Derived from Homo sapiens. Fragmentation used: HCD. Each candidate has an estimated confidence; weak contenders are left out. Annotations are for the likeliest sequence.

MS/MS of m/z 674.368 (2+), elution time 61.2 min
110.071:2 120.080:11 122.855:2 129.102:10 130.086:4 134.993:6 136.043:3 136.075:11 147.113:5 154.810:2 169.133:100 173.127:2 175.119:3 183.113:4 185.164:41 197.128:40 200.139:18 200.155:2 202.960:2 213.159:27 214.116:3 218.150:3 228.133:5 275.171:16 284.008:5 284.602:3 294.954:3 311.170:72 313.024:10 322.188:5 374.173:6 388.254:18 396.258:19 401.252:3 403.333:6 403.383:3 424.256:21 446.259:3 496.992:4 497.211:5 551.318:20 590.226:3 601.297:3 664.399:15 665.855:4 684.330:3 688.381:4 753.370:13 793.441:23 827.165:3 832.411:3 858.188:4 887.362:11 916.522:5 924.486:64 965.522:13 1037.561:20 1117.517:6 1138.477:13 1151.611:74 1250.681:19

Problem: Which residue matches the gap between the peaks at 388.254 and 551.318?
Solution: Observed difference: 163.064. Matching residue: tyrosine (Y). Residue mass: 163.063.

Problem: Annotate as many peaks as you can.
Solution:
y1 147.113
y2 218.150
y3 275.171
y4 388.254
y5 551.318
y6 664.399
y7 793.441
y8 924.486
y9 1037.561
y10 1151.611
y11 1250.681
b2 197.128
b3 311.170
b4 424.256
b6 684.330
y1-18 129.102
y1-17 130.086
y2-18 200.139
a2 169.133
a4 396.258
p-17^2+ 665.855
int(NI) 228.133
int(IME) 374.173
immonium Y 136.075

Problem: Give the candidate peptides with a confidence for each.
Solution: PVNIMELYLGAK
Probability: 99%